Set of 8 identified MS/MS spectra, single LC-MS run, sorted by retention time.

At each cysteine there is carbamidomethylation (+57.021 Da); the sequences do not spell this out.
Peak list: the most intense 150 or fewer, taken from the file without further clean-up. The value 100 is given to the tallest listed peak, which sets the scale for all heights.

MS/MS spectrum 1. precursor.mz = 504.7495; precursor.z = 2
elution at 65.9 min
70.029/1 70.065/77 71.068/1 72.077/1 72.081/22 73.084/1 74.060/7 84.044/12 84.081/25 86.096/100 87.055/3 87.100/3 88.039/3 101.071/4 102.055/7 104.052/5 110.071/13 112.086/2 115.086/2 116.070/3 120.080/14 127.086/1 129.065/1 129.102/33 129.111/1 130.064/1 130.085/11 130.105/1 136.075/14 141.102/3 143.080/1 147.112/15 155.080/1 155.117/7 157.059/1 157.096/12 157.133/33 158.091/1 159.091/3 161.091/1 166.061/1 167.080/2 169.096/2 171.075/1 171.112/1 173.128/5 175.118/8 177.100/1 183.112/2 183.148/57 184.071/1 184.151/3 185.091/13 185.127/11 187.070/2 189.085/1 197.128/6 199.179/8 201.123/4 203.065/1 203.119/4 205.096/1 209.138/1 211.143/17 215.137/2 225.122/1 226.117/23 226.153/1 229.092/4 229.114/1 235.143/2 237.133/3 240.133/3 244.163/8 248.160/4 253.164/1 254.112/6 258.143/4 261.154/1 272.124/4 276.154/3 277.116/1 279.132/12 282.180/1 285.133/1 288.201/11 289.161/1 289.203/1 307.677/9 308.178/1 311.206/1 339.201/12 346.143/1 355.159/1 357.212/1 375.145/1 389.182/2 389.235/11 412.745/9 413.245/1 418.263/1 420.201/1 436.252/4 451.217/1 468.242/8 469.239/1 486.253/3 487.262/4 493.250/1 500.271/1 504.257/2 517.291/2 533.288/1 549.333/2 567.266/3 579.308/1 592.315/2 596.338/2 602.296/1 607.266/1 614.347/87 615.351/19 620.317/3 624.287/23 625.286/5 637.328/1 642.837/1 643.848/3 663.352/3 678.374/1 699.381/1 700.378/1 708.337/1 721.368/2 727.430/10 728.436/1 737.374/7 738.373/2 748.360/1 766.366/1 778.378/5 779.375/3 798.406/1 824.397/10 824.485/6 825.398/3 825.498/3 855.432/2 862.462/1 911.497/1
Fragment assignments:
175.118,y1
289.161,y2
420.201,y3
567.266,y4
624.287,y5
737.374,y6
824.397,y7
185.091,b2
272.124,b3
158.091,y1-NH3
607.266,y5-NH3
167.080,b2-H2O
254.112,b3-H2O
157.096,a2
240.133,int SIG-H2O
258.143,int SIG
70.065,imm. P
86.096,imm. L/I
87.055,imm. N
104.052,imm. M
112.086,imm. R-NH3
120.080,imm. F
129.111,imm. R
71.068,imm. P M+1
87.100,imm. L/I M+1
625.286,y5 M+1
738.373,y6 M+1
825.398,y7 M+1
Assignment: SPSIGFMNR, confident, 99%
Monoisotopic mass: 1007.4859 Da
Protein: Ubiquitin-conjugating enzyme E2 H (MEDL_35518, A0A8S3STM3)
Position in protein: 65-73
Species: Mytilus edulis
Measured neutral mass: 1007.484 Da
Probable second peptide in the scan: LAPLPQIEK, charge 2, m/z 504.81; its peaks: y1 147.112, b2 185.127, y2 276.154, b3 282.180, y3 389.235, y5 614.347, y6 727.430, y7 824.485

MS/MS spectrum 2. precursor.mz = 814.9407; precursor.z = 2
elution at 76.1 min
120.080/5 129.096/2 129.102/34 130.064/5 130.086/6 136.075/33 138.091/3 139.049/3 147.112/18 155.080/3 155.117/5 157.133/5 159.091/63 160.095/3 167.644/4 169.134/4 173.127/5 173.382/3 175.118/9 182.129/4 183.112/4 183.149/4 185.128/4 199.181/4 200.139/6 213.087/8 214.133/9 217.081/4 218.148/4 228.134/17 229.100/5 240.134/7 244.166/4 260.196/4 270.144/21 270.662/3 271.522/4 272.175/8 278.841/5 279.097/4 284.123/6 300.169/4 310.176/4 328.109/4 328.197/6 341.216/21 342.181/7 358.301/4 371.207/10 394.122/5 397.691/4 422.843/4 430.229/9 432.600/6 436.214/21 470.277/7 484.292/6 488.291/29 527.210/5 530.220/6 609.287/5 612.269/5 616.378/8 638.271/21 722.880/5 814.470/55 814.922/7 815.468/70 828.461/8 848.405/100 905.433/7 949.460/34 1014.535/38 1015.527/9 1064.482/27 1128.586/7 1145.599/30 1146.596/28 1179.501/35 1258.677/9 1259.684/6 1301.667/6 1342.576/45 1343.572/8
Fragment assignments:
147.112,y1
260.196,y2
488.291,y4
616.378,y5
1145.599,y10
1258.677,y11
722.880,y12^2
185.128,b2
371.207,b3
484.292,b4
129.102,y1-H2O
130.086,y1-NH3
470.277,y4-H2O
1128.586,y10-NH3
157.133,a2
328.197,int QAK
342.181,int PML
159.091,imm. W
160.095,imm. W M+1
1146.596,y10 M+1
1259.684,y11 M+1
Assignment: ALWLSENQAKPMLK, confident, 99%
Monoisotopic mass: 1627.8756 Da
Protein: SCRIB (MEDL_5101, A0A8S3Q6B9)
Position in protein: 309-322
Species: Mytilus edulis
Measured neutral mass: 1627.867 Da

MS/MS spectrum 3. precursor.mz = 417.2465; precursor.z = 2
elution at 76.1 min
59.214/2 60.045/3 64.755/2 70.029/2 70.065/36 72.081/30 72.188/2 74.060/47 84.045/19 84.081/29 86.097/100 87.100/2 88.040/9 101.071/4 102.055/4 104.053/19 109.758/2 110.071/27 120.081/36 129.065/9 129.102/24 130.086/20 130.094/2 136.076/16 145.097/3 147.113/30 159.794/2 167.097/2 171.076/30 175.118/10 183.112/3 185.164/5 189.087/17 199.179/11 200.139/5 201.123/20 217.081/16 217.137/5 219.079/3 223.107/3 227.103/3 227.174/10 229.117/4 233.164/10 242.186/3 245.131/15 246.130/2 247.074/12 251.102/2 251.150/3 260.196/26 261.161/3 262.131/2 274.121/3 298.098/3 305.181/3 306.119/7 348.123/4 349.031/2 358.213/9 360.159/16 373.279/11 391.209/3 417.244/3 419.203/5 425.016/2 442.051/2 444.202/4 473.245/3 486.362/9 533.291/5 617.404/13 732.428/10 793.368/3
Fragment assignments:
147.113,y1
260.196,y2
373.279,y3
486.362,y4
617.404,y5
732.428,y6
217.081,b2
348.123,b3
129.102,y1-H2O
130.086,y1-NH3
242.186,y2-H2O
74.060,a1
189.087,a2
417.244,parent^2
199.179,int LI-CO
217.137,int ML-CO
219.079,int DM-CO
227.174,int LI
245.131,int ML
247.074,int DM
358.213,int MLI
360.159,int DML
473.245,int DMLI
84.081,imm. K-NH3
86.097,imm. L/I
88.040,imm. D
104.053,imm. M
87.100,imm. L/I M+1
Assignment: TDMLILK, probable, 90%
Monoisotopic mass: 832.4728 Da
Protein: PSMD1 (MEDL_53871, A0A8S3UG90)
Position in protein: 364-370
Species: Mytilus edulis
Measured neutral mass: 832.478 Da

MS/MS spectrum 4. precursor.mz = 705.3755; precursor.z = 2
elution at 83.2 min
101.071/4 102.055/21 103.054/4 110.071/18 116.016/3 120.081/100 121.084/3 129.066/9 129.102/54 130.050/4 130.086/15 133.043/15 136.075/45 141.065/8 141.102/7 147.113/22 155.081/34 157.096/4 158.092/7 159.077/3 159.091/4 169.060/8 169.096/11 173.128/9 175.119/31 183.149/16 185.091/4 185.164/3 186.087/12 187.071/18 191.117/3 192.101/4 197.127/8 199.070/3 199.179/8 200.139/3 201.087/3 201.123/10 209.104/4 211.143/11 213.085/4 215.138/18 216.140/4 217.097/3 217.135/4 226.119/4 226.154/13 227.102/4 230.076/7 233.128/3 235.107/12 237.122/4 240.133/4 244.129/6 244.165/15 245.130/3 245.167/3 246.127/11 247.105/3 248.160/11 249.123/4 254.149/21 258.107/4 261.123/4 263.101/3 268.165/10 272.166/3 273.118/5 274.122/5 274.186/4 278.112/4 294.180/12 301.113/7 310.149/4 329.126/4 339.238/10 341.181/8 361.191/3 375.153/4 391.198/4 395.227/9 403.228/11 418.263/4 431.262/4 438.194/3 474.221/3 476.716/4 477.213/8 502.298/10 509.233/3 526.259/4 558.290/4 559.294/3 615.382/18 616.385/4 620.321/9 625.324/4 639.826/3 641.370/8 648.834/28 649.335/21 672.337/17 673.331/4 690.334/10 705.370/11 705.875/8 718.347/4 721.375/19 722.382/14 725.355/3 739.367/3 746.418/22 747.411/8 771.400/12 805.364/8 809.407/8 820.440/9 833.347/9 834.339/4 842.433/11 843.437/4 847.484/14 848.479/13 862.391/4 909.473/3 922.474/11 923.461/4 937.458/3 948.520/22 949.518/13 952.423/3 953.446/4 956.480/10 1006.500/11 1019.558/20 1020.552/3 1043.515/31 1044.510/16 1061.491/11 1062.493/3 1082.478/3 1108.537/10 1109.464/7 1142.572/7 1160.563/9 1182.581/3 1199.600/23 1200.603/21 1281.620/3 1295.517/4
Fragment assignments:
147.113,y1
294.180,y2
395.227,y3
558.290,y4
672.337,y5
771.400,y6
842.433,y7
956.480,y8
1043.515,y9
1142.572,y10
1199.600,y11
648.834,y12^2
211.143,b2
268.165,b3
129.102,y1-H2O
130.086,y1-NH3
1182.581,y11-NH3
639.826,y12-H2O^2
183.149,a2
705.370,parent^2
226.119,int GVS-H2O
244.129,int GVS
254.149,int PGV
273.118,int SNA
341.181,int PGVS
526.259,int PGVSNA
120.081,imm. F
136.075,imm. Y
121.084,imm. F M+1
559.294,y4 M+1
649.335,y12^2 M+1
705.875,parent^2 M+1
843.437,y7 M+1
1044.510,y9 M+1
1200.603,y11 M+1
Assignment: LPGVSNAVNYTFK, confident, 99%
Monoisotopic mass: 1408.7351 Da
Measured neutral mass: 1408.736 Da

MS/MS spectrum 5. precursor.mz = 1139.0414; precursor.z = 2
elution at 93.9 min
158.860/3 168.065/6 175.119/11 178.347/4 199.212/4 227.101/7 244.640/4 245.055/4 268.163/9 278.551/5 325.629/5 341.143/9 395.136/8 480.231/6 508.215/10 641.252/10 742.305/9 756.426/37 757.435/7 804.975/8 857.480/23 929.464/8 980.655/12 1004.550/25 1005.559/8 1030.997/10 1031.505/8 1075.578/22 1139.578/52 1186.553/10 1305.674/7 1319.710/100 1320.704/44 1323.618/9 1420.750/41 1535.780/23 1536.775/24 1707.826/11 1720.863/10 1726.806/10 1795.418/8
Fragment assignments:
175.119,y1
756.426,y6
857.480,y7
1004.550,y8
1075.578,y9
1319.710,y11
1420.750,y12
1535.780,y13
1720.863,y15
1030.997,y18^2
742.305,b7
227.101,int PE
341.143,int PEN
641.252,int PENNAD
757.435,y6 M+1
1005.559,y8 M+1
1031.505,y18^2 M+1
1320.704,y11 M+1
1536.775,y13 M+1
Assignment: DTPENNADTPFAFTPENIKR, confident, 99%
Monoisotopic mass: 2276.0709 Da
Protein: NDUFV2 (MEDL_39194, A0A8S3T3R2)
Position in protein: 37-56
Species: Mytilus edulis
Measured neutral mass: 2276.068 Da

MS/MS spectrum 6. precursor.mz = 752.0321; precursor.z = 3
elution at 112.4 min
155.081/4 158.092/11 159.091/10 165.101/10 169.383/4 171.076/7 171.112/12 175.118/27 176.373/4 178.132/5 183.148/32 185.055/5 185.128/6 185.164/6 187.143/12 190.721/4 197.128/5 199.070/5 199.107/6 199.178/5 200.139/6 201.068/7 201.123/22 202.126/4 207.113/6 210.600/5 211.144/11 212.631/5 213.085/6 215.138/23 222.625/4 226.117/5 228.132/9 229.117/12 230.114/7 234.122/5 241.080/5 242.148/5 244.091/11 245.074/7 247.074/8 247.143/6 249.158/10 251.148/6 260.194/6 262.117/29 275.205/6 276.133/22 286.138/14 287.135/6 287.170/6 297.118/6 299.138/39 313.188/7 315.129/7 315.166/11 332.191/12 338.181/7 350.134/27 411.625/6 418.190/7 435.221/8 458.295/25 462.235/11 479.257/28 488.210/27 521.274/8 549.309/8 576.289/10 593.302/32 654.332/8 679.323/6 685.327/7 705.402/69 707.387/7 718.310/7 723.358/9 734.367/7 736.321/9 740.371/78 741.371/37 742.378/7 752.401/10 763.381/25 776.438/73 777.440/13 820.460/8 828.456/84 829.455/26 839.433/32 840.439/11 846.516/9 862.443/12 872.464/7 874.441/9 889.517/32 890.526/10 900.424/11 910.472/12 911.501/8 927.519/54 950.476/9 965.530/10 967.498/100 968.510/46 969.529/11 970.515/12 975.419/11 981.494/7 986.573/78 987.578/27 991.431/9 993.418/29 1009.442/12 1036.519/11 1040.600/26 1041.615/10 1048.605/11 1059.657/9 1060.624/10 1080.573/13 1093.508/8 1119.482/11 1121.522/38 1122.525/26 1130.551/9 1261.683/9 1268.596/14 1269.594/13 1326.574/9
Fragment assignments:
332.191,y3
479.257,y4
593.302,y5
740.371,y6
839.433,y7
910.472,y8
967.498,y9
1080.573,y10
874.441,y16^2
276.133,b2
736.321,b7
200.139,y2-H2O
201.123,y2-NH3
315.166,y3-NH3
462.235,y4-NH3
950.476,y9-NH3
718.310,b7-H2O
993.418,b10-H2O
1326.574,b13-H2O
228.132,int GAV
242.148,int IGA
418.190,int TQST
202.126,y2-NH3 M+1
741.371,y6 M+1
742.378,y6 M+2
840.439,y7 M+1
Assignment: FQGSSTQSTSYIGAVFNFNAK, confident, 99%
Monoisotopic mass: 2253.0702 Da
Protein: TNFSF10 (MEDL_3071, A0A8S3PV99)
Position in protein: 258-278
Species: Mytilus edulis
Measured neutral mass: 2253.074 Da

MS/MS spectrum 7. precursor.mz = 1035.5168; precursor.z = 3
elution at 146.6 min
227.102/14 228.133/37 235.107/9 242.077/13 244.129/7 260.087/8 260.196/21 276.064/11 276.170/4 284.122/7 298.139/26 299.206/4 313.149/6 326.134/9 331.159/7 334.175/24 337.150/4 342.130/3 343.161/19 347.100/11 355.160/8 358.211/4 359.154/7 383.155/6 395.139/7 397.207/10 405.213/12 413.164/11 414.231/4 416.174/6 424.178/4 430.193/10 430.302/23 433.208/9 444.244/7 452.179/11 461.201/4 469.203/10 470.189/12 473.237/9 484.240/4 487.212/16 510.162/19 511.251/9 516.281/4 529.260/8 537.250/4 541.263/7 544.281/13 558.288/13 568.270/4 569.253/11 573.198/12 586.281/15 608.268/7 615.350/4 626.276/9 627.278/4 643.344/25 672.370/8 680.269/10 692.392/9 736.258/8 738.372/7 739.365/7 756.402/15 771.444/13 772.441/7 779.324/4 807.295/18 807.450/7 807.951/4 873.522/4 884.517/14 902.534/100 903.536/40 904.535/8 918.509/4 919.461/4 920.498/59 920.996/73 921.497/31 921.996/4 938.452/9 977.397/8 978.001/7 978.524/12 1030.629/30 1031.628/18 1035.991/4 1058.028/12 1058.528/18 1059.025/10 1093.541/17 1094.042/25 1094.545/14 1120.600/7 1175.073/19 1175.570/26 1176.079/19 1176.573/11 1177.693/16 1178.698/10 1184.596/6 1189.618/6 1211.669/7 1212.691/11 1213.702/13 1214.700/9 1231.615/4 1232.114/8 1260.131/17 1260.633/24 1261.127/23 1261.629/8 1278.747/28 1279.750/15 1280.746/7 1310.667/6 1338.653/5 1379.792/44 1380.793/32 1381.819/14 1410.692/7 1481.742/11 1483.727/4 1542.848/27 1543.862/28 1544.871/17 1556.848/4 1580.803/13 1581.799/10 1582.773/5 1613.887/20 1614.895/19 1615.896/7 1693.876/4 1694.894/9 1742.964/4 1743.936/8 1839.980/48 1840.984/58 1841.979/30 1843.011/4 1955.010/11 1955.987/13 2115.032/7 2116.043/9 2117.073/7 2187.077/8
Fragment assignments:
260.196,y2
430.302,y4
692.392,y6
902.534,y8
1030.629,y9
1177.693,y10
1278.747,y11
1379.792,y12
1542.848,y13
1613.887,y14
807.450,y14^2
1839.980,y16
920.498,y16^2
1955.010,y17
978.001,y17^2
2115.032,y18
1058.028,y18^2
1093.541,y19^2
1175.073,y20^2
1231.615,y21^2
1260.131,y22^2
228.133,b2
343.161,b3
430.193,b4
487.212,b5
586.281,b6
919.461,b9
884.517,y8-H2O
326.134,b3-NH3
413.164,b4-NH3
469.203,b5-H2O
470.189,b5-NH3
568.270,b6-H2O
569.253,b6-NH3
626.276,b7-NH3
738.372,b8-H2O
739.365,b8-NH3
558.288,a6
227.102,int PE
235.107,int YA
242.077,int DSG-H2O
244.129,int SGV
260.087,int DSG
276.064,int CD
276.170,int FK
298.139,int PEA
334.175,int GLY
342.130,int DPE
347.100,int ACD
358.211,int PLF
359.154,int DSGV
395.139,int YAC
405.213,int GLYA
433.208,int FDAV
461.201,int PEAY
473.237,int PLFD
510.162,int YACD
643.344,int PLFDAV
627.278,b7-NH3 M+1
807.951,y14^2 M+1
903.536,y8 M+1
904.535,y8 M+2
920.996,y16^2 M+1
921.497,y16^2 M+2
921.996,y16^2 M+3
1031.628,y9 M+1
1058.528,y18^2 M+1
1059.025,y18^2 M+2
1094.042,y19^2 M+1
1094.545,y19^2 M+2
1175.570,y20^2 M+1
1176.079,y20^2 M+2
1176.573,y20^2 M+3
1178.698,y10 M+1
1232.114,y21^2 M+1
1260.633,y22^2 M+1
1261.127,y22^2 M+2
1261.629,y22^2 M+3
1279.750,y11 M+1
1280.746,y11 M+2
1380.793,y12 M+1
1543.862,y13 M+1
1544.871,y13 M+2
1614.895,y14 M+1
1615.896,y14 M+2
1840.984,y16 M+1
1841.979,y16 M+2
2116.043,y18 M+1
Assignment: NLDSGVGLYACDPEAYTTFKPLFDAVIK, confident, 99%
Monoisotopic mass: 3103.5212 Da
Protein: E2.7.3.3 (MEDL_17600, A0A8S3R8F7)
Position in protein: 57-84
Species: Mytilus edulis
Measured neutral mass: 3103.529 Da

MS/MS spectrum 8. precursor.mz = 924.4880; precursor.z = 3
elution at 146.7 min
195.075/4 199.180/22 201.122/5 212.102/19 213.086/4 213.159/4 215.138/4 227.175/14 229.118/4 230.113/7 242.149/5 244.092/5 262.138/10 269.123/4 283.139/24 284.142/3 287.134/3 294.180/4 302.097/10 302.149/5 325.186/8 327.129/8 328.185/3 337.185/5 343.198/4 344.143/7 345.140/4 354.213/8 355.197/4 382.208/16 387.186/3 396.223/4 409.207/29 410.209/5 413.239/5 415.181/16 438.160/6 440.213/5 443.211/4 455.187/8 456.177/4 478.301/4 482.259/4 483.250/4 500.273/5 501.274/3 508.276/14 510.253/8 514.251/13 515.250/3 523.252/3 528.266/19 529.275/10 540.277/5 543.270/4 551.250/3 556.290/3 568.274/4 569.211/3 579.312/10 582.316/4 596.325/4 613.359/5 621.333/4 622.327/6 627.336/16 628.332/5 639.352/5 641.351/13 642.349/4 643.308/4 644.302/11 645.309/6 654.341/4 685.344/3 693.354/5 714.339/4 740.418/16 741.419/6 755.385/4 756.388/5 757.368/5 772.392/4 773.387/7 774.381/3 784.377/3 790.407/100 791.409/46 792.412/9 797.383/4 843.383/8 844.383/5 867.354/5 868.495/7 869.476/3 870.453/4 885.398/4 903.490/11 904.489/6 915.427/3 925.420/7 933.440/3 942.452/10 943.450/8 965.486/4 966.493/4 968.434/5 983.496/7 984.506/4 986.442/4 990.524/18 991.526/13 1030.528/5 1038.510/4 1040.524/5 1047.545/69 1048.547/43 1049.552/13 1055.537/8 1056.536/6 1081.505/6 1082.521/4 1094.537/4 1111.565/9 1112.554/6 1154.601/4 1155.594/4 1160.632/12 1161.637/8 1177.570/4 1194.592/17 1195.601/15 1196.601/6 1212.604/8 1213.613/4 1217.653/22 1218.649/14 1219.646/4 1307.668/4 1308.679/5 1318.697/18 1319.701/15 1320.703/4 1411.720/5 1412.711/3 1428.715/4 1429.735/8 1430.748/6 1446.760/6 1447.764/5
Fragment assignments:
262.138,y2
409.207,y3
508.276,y4
579.312,y5
693.354,y6
790.407,y7
903.490,y8
990.524,y9
1047.545,y10
1160.632,y11
1217.653,y12
1318.697,y13
1446.760,y14
227.175,b2
413.239,b4
528.266,b5
641.351,b6
740.418,b7
983.496,b9
1040.524,b10
1111.565,b11
1212.604,b12
772.392,y7-H2O
773.387,y7-NH3
1030.528,y10-NH3
1429.735,y14-NH3
510.253,b5-H2O
965.486,b9-H2O
1094.537,b11-NH3
1194.592,b12-H2O
199.180,a2
500.273,a5
613.359,a6
201.122,int SL
212.102,int PN
213.159,int LV
215.138,int TI
229.118,int DL
230.113,int QT
242.149,int IQ
244.092,int QD
269.123,int QTG-H2O
283.139,int PNA
287.134,int QTG
302.097,int ADD
325.186,int LPN
328.185,int DLV
343.198,int TIQ
344.143,int DDL
345.140,int DGAT
355.197,int GSLP
382.208,int PNAV
396.223,int LPNA
415.181,int IADD
443.211,int DDLV
529.275,int PNAVF
644.302,int PNAVFD
284.142,int PNA M+1
410.209,y3 M+1
501.274,a5 M+1
642.349,b6 M+1
645.309,int PNAVFD M+1
741.419,b7 M+1
791.409,y7 M+1
792.412,y7 M+2
904.489,y8 M+1
966.493,b9-H2O M+1
984.506,b9 M+1
991.526,y9 M+1
1048.547,y10 M+1
1049.552,y10 M+2
1161.637,y11 M+1
1195.601,b12-H2O M+1
1196.601,b12-H2O M+2
1213.613,b12 M+1
1218.649,y12 M+1
1219.646,y12 M+2
1319.701,y13 M+1
1320.703,y13 M+2
1430.748,y14-NH3 M+1
1447.764,y14 M+1
Assignment: LIADDLVQDGATIQTGIGSLPNAVFDK, confident, 99%
Monoisotopic mass: 2770.4389 Da
Measured neutral mass: 2770.442 Da

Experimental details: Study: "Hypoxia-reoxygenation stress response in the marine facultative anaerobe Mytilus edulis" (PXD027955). The sample under study is from Mytilus edulis. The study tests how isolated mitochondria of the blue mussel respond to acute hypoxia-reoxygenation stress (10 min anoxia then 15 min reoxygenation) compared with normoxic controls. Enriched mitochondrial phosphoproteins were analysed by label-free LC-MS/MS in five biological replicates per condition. Conditions of this sample: material: digestive gland mitochondria; extract: phosphoprotein enrichment; treatment: normoxic control. enzyme=trypsin. The measurements were made on Q Exactive.